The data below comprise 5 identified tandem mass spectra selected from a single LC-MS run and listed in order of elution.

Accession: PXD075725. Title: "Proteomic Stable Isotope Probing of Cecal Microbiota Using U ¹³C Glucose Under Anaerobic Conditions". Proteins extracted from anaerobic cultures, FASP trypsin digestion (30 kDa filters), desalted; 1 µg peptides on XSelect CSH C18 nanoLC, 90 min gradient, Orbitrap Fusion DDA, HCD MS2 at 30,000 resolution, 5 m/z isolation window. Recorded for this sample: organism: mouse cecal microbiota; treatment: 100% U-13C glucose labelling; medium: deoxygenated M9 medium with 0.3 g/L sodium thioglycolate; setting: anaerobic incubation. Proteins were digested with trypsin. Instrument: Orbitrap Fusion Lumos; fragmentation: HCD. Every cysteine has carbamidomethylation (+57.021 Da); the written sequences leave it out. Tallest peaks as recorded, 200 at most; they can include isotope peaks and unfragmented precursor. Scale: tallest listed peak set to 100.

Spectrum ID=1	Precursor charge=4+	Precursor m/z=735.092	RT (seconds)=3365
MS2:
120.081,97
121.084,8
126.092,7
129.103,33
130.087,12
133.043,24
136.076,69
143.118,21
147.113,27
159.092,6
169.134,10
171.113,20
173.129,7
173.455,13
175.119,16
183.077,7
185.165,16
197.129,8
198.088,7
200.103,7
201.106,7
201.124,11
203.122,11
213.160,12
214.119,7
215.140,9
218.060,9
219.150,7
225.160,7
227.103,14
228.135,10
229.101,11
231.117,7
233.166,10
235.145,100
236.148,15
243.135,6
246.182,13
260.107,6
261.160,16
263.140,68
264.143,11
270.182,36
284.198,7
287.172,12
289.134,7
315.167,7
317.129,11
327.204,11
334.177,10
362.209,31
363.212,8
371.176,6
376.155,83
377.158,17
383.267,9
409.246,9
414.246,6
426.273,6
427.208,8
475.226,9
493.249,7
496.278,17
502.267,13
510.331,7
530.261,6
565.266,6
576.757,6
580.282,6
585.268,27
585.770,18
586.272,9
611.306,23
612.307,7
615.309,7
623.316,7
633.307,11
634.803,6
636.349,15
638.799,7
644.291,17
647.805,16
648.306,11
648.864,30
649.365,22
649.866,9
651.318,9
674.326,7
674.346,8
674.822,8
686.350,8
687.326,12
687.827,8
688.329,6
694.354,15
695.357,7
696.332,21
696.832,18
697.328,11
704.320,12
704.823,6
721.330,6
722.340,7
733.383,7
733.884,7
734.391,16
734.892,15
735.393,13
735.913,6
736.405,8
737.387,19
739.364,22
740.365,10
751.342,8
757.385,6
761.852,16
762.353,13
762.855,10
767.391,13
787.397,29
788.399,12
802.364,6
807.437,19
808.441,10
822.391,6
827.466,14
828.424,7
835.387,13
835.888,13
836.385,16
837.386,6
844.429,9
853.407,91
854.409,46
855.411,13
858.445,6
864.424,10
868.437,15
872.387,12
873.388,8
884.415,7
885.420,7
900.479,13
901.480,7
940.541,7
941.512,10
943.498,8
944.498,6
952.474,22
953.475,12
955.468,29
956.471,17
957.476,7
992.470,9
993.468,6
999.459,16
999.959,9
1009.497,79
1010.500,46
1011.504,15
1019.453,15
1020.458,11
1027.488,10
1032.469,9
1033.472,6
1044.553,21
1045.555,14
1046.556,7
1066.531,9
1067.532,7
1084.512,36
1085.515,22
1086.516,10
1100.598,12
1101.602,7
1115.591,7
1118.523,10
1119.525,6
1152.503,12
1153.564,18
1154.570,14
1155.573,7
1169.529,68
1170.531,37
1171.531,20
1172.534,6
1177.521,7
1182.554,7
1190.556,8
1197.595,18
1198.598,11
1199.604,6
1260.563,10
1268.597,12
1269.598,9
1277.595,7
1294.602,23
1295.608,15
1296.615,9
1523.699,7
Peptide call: YVVMSAPSKDDTPMFVCGVNQDSYVK, probability 0.99
Calculated mass: 2936.3395 Da; Intensity explained: 52%
Fragment assignments: a2 = 235.145; F immonium = 120.081; y7 = 853.407; y9 = 1009.497; Y immonium = 136.076; b2 = 263.140; y10 = 1169.529; y9 isotope = 1010.500; y7 isotope = 854.409; y10 isotope = 1170.531; y1-H2O = 129.103; b3 = 362.209; y1 = 147.113; y10^2 = 585.268; C(cam) immonium = 133.043; b12 = 1294.602; y5 = 611.306; y6 = 739.364; y8 = 952.474; b13^2 = 696.332; y10 2nd isotope = 1171.531; b13^2 isotope = 696.832; y10^2 isotope = 585.770; internal PSKDDT = 644.291; y4 = 496.278; b14^2 = 761.852; b12^2 = 647.805; y7-NH3 = 836.385; y9 2nd isotope = 1011.504; b12 isotope = 1295.608; a2 isotope = 236.148; b15^2 = 835.387; b15^2 isotope = 835.888; y2 = 246.182; y7 2nd isotope = 855.411; b14^2 isotope = 762.353; y11 = 1268.597; y10-NH3 = 1152.503; y1-NH3 = 130.087; b13-H2O^2 = 687.326; y8 isotope = 953.475; internal VCG = 317.129; b13^2 2nd isotope = 697.328; internal PM = 229.101; b2 isotope = 264.143; internal VM-CO = 203.122; b12^2 isotope = 648.306; b6-H2O = 633.307; y6 isotope = 740.365; b14^2 2nd isotope = 762.855; b6 = 651.318; y3 = 409.246; y11 isotope = 1269.598; y9-NH3 = 992.470; internal CG = 218.060; b12 2nd isotope = 1296.615; y10^2 2nd isotope = 586.272; y7^2 = 427.208; b13-H2O^2 isotope = 687.827; F immonium isotope = 121.084; b3 isotope = 363.212; internal VN = 214.119; b12-H2O^2 = 638.799; b4 = 493.249; internal PM-CO = 201.106; internal VM = 231.117; y5 isotope = 612.307; y6-NH3 = 722.340; y10 3rd isotope = 1172.534; internal VC = 260.107; y14^2 = 822.391; b5 = 580.282; b13-H2O^2 2nd isotope = 688.329; y9-NH3 isotope = 993.468; y11^2 = 634.803; y7-NH3 isotope = 837.386; y10-NH3^2 = 576.757
Probable co-eluting peptide: ASGVSCVIAETFAR/2 at m/z 734.37, with y1 = 175.119; b4 = 315.167; y5 = 623.316; y6 = 694.354; y7 = 807.437; y9 = 1066.531; y10 = 1153.564

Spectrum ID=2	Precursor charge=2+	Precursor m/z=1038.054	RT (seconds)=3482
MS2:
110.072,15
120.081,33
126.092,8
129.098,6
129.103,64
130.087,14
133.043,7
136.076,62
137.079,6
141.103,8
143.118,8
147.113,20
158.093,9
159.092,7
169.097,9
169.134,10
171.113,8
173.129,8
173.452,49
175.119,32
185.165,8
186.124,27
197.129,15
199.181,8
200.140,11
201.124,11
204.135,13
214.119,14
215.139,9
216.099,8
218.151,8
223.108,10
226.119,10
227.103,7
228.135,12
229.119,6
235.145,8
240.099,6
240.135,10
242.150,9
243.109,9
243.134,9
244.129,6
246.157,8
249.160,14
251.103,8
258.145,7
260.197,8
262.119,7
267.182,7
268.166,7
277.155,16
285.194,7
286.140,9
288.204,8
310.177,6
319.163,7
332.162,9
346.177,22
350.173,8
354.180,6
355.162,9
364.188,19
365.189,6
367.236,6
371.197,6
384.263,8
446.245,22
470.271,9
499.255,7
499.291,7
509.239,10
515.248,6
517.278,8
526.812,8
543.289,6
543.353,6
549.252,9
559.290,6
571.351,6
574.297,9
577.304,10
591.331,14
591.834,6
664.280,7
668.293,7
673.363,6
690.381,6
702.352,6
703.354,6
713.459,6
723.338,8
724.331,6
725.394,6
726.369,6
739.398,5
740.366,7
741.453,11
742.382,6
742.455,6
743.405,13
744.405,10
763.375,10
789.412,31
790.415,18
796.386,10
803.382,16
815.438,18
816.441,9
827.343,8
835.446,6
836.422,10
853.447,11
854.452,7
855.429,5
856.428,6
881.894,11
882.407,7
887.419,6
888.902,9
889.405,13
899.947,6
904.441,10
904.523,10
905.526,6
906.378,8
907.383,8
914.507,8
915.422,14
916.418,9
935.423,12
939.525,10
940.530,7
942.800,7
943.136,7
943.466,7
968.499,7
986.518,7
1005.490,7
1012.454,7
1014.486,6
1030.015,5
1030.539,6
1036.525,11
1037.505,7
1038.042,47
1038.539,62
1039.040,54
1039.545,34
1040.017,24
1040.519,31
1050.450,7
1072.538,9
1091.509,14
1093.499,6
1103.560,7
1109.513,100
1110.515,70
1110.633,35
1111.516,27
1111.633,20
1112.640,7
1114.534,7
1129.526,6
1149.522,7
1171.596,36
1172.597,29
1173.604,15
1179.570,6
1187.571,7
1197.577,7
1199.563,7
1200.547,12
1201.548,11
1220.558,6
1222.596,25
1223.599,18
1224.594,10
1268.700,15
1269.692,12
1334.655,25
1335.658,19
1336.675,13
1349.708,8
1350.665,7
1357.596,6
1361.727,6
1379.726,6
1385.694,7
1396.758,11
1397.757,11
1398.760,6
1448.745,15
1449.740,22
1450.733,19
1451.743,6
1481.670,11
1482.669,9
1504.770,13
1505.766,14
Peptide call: KISELGIYPAVDPLESTSR, probability 0.90
Calculated mass: 2074.0946 Da; Intensity explained: 17%
Fragment assignments: Y immonium = 136.076; y11 = 1171.596; y1 = 175.119; y7 = 789.412; y11 isotope = 1172.597; y12 = 1334.655; y3-NH3 = 346.177; y12 isotope = 1335.658; y7 isotope = 790.415; b12-H2O = 1268.700; y11 2nd isotope = 1173.604; y14 isotope = 1505.766; y14 = 1504.770; b7 = 741.453; y8 = 904.441; y11-H2O^2 = 577.304; b8 = 904.523; y1-NH3 = 158.093; Y immonium isotope = 137.079; y8-NH3 = 887.419; b5 = 571.351; b7 isotope = 742.455; b8 isotope = 905.526; a5 = 543.353; a7 = 713.459

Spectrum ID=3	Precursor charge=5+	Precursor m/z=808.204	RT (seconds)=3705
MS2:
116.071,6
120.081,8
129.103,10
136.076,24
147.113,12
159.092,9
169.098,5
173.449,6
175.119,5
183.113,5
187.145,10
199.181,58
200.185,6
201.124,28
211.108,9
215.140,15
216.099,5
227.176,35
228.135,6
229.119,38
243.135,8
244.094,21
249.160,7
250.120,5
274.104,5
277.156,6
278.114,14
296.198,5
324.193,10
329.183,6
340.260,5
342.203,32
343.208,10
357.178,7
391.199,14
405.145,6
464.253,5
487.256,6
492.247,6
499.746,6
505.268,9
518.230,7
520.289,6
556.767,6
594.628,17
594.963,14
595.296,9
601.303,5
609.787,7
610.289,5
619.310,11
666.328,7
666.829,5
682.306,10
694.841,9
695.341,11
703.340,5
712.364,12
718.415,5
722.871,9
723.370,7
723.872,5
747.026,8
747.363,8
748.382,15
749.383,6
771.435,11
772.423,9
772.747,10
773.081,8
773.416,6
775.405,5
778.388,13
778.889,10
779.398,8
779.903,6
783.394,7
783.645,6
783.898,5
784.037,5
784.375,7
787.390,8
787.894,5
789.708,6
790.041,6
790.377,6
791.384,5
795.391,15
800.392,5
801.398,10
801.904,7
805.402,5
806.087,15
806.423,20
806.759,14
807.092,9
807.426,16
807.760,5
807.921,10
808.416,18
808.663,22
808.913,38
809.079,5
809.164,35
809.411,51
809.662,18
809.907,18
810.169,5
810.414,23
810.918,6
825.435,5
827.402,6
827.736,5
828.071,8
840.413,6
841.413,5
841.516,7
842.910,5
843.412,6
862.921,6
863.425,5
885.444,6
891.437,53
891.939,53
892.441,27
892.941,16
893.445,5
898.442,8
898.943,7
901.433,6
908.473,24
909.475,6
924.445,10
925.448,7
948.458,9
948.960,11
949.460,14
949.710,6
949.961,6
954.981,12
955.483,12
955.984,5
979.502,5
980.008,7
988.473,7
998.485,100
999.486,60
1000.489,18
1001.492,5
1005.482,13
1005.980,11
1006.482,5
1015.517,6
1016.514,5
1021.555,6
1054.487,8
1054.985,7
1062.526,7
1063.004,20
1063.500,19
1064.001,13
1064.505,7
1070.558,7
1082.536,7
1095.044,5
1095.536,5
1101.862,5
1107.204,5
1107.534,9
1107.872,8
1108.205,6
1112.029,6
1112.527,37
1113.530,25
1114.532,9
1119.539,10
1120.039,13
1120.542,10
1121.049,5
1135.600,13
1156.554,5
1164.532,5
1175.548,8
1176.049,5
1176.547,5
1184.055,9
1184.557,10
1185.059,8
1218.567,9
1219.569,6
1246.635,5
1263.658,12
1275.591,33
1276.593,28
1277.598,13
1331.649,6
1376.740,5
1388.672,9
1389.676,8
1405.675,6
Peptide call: LILTNYPENKEEIIEIDNNPENLEEGKHPMPFTR, probability 0.90
Calculated mass: 4035.9888 Da; Intensity explained: 33%
Fragment assignments: a2 = 199.181; y15^2 isotope = 891.939; y15^2 = 891.437; b2 = 227.176; y15^2 2nd isotope = 892.441; Y immonium = 136.076; y18^2 = 1063.004; y18^2 isotope = 1063.500; y15^3 = 594.628; y15^2 3rd isotope = 892.941; y6 = 748.382; y15^3 isotope = 594.963; y16^2 2nd isotope = 949.460; y18^2 2nd isotope = 1064.001; y13^2 = 778.388; y19^2 isotope = 1120.039; y17^2 = 1005.482; y12-H2O^2 = 712.364; y16^2 isotope = 948.960; y17^2 isotope = 1005.980; y19^2 2nd isotope = 1120.542; y13^2 isotope = 778.889; y19^2 = 1119.539; y20^2 isotope = 1184.557; b12^2 = 722.871; y20^2 = 1184.055; y16^2 = 948.458; y15^3 2nd isotope = 595.296; y28^3 isotope = 1107.534; y20^2 2nd isotope = 1185.059; y18-NH3^2 = 1054.487; y28^3 2nd isotope = 1107.872; F immonium = 120.081; y21^3 2nd isotope = 828.071; y20-NH3^2 = 1175.548; y13^2 2nd isotope = 779.398; b12^2 isotope = 723.370; internal ENL = 357.178; y18^2 3rd isotope = 1064.505; y9 = 1070.558; y18-NH3^2 isotope = 1054.985; y7 = 885.444; y28^3 3rd isotope = 1108.205; y16^2 3rd isotope = 949.961; y4 = 520.289; y20^3 = 789.708; y14^2 isotope = 843.412; internal LTNY = 492.247; y6 isotope = 749.383; y20^3 2nd isotope = 790.377; internal LTN = 329.183; a2 isotope = 200.185; y13^2 3rd isotope = 779.903; y20^3 isotope = 790.041; y21^3 = 827.402; y20-NH3^2 isotope = 1176.049; b3 = 340.260; y20-NH3^2 2nd isotope = 1176.547; y19^2 3rd isotope = 1121.049; y1 = 175.119; y28^3 = 1107.204; b6 = 718.415; y14^2 = 842.910; y17^2 2nd isotope = 1006.482; y21^3 isotope = 827.736; b12^2 2nd isotope = 723.872

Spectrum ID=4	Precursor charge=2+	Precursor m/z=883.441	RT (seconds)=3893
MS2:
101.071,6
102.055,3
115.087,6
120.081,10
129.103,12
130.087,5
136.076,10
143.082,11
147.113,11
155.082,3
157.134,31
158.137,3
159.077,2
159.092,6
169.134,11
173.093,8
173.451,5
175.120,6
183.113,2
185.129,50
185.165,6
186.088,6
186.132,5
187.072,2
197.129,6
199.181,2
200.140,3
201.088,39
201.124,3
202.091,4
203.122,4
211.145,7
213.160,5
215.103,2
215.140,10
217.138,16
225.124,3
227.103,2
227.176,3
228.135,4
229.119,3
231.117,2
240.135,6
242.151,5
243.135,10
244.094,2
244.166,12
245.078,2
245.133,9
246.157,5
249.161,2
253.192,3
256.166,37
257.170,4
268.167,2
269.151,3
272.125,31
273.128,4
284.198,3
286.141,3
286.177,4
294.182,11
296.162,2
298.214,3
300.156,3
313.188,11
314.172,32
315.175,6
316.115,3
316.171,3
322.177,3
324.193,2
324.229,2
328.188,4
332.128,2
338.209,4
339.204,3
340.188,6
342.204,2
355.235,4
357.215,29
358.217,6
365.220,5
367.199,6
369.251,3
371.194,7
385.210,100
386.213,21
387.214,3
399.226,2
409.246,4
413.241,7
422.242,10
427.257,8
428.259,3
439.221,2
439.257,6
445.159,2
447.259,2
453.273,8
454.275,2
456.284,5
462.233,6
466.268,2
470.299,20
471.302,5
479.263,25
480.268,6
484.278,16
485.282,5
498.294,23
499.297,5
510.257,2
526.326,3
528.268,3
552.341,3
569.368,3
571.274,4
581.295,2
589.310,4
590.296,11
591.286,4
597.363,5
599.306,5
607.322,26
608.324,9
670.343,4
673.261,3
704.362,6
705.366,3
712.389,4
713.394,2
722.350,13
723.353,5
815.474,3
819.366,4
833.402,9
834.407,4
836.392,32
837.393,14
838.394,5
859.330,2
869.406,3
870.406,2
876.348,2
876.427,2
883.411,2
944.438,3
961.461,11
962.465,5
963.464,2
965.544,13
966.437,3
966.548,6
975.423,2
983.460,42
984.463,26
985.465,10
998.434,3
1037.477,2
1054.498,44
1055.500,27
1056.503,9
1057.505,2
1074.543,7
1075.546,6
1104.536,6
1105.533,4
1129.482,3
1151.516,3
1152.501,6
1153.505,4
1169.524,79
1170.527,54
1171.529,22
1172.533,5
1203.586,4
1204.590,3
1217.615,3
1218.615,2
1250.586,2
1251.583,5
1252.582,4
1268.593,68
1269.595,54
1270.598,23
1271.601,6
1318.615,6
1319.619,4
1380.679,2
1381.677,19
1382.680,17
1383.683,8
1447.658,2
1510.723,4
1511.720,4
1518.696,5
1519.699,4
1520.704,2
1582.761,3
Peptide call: LAAEIVDAFNDQGGAFK, probability 0.99
Calculated mass: 1764.8683 Da; Intensity explained: 74%
Fragment assignments: b4 = 385.210; y11 = 1169.524; y12 = 1268.593; y12 isotope = 1269.595; y11 isotope = 1170.527; b2 = 185.129; y10 = 1054.498; y9 = 983.460; internal AE = 201.088; b3 = 256.166; y8 = 836.392; internal AEI = 314.172; a2 = 157.134; internal AAE = 272.125; a4 = 357.215; y10 isotope = 1055.500; y9 isotope = 984.463; y6 = 607.322; y5 = 479.263; y12 2nd isotope = 1270.598; b5 = 498.294; y11 2nd isotope = 1171.529; b4 isotope = 386.213; a5 = 470.299; y13 = 1381.677; y13 isotope = 1382.680; y8 isotope = 837.393; y7 = 722.350; y1-H2O = 129.103; y6-NH3 = 590.296; y2 = 294.182; y1 = 147.113; internal AA = 143.082; internal EI = 243.135; y4 = 422.242; y9 2nd isotope = 985.465; F immonium = 120.081; internal EI-CO = 215.140; y10 2nd isotope = 1056.503; y6 isotope = 608.324; internal AE-CO = 173.093; y13 2nd isotope = 1383.683; internal AEIV = 413.241; internal IV-CO = 185.165; y12 3rd isotope = 1271.601; a4 isotope = 358.217; y11-NH3 = 1152.501; b4-H2O = 367.199; y5-NH3 = 462.233; y5 isotope = 480.268; internal AA-CO = 115.087; internal QG = 186.088; Q immonium = 101.071; internal AEI isotope = 315.175; y11 3rd isotope = 1172.533; b5 isotope = 499.297; y7 isotope = 723.353; a5 isotope = 471.302; y1-NH3 = 130.087; b2 isotope = 186.132; y3 = 365.220; b6 = 597.363; internal IV = 213.160; y8 2nd isotope = 838.394; b3 isotope = 257.170; y11-NH3 isotope = 1153.505; y14 = 1510.723; y14 isotope = 1511.720; b7 = 712.389; internal AE isotope = 202.091; internal IVD = 328.188; y8-NH3 = 819.366; internal AAE isotope = 273.128; internal EI-H2O = 225.124; internal VDA = 286.141; y9-NH3 = 966.437; y11-H2O = 1151.516; a6 = 569.368; b4 2nd isotope = 387.214; a2 isotope = 158.137; E immonium = 102.055; internal VD = 215.103; internal EIV = 342.204; y12-H2O = 1250.586; internal AEI-H2O = 296.162; y10-NH3 = 1037.477; internal IVDA = 399.226; b7 isotope = 713.394; internal DQ = 244.094; y10 3rd isotope = 1057.505; internal DA = 187.072; internal EIV-H2O = 324.193
Probable co-eluting peptide: ASVEYLDLDQWTAQK/2 at m/z 883.93, with b2 = 159.077; y4 = 447.259; y7 = 876.427; y9 = 1104.536; y10 = 1217.615; y11 = 1380.679

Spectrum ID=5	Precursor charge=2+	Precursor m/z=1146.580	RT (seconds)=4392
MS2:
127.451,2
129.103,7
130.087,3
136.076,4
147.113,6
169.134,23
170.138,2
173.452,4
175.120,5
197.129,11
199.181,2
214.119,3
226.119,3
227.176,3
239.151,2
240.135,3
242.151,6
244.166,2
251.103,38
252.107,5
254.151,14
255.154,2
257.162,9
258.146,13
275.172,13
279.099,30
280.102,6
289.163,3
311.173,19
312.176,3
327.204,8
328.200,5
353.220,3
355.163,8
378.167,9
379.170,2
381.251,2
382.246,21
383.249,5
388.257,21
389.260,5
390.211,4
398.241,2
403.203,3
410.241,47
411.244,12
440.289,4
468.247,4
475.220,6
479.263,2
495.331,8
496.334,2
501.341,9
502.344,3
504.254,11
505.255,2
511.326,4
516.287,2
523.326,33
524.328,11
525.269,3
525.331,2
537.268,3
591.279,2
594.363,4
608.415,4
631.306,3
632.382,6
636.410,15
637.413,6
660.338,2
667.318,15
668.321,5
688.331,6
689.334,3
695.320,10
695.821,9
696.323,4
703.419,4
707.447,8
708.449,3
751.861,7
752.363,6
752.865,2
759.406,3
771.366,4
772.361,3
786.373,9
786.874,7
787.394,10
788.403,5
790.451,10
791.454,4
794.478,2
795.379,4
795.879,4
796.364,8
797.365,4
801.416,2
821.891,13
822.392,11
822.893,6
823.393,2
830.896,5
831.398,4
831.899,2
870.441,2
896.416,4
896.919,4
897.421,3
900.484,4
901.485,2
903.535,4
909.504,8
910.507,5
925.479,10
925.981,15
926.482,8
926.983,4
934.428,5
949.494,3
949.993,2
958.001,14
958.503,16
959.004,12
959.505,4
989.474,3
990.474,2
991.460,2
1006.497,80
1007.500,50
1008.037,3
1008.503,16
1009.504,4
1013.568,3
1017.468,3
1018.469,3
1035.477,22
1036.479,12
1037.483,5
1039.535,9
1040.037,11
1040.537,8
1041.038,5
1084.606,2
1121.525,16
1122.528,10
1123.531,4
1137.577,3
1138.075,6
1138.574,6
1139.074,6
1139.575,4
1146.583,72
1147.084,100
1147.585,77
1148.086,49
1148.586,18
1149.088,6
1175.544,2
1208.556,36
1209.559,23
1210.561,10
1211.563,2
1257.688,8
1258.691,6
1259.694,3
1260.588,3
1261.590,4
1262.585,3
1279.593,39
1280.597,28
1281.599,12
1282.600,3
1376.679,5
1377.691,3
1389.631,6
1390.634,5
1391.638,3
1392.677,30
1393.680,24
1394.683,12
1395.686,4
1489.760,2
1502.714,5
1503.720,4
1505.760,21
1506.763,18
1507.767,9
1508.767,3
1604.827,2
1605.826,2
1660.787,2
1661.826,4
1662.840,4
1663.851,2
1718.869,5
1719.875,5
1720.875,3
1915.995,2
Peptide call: VDIDGRDYTPQEISAMILQK, probability 0.99
Calculated mass: 2291.1467 Da; Intensity explained: 40%
Fragment assignments: p^2 isotope = 1147.084; p^2 2nd isotope = 1147.585; p^2 = 1146.583; p^2 3rd isotope = 1148.086; b9 = 1035.477; y3 = 388.257; y16^2 isotope = 925.981; y2-NH3 = 258.146; b15-H2O^2 = 821.891; y2 = 275.172; b9 isotope = 1036.479; y18^2 isotope = 1040.037; b15-H2O^2 isotope = 822.392; y16^2 = 925.479; b12^2 = 695.320; y7 = 790.451; b12^2 isotope = 695.821; y18^2 = 1039.535; y4 = 501.341; y2-H2O = 257.162; b14-H2O^2 = 786.373; y16^2 2nd isotope = 926.482; internal PQE = 355.163; y18^2 2nd isotope = 1040.537; y11 = 1257.688; b13^2 = 751.861; y1-H2O = 129.103; b14-H2O^2 isotope = 786.874; b12 = 1389.631; p-NH3^2 = 1138.075; y5 = 632.382; p-NH3^2 isotope = 1138.574; b15-H2O^2 2nd isotope = 822.893; y1 = 147.113; y11 isotope = 1258.691; p-NH3^2 2nd isotope = 1139.074; b13^2 isotope = 752.363; b12 isotope = 1390.634; b15^2 = 830.896; b8 = 934.428; b13 = 1502.714; y3 isotope = 389.260; y18^2 3rd isotope = 1041.038; b9 2nd isotope = 1037.483; b15^2 isotope = 831.398; internal PQEI = 468.247; b13 isotope = 1503.720; b7 = 771.366; b16^2 = 896.416; y7 isotope = 791.454; y16^2 3rd isotope = 926.983; b14^2 isotope = 795.879; b14^2 = 795.379; b16^2 isotope = 896.919; Y immonium = 136.076; p-NH3^2 3rd isotope = 1139.575; y8 = 903.535; y6 = 703.419; b12^2 2nd isotope = 696.323; b9-H2O = 1017.468; internal ISAM = 403.203; y1-NH3 = 130.087; b9-H2O isotope = 1018.469; p-H2O^2 = 1137.577; y11 2nd isotope = 1259.694; b11 = 1260.588; b16^2 2nd isotope = 897.421; y4 isotope = 502.344; b12 2nd isotope = 1391.638; b15-H2O^2 3rd isotope = 823.393; b13^2 2nd isotope = 752.865; b15 = 1660.787; b15^2 2nd isotope = 831.899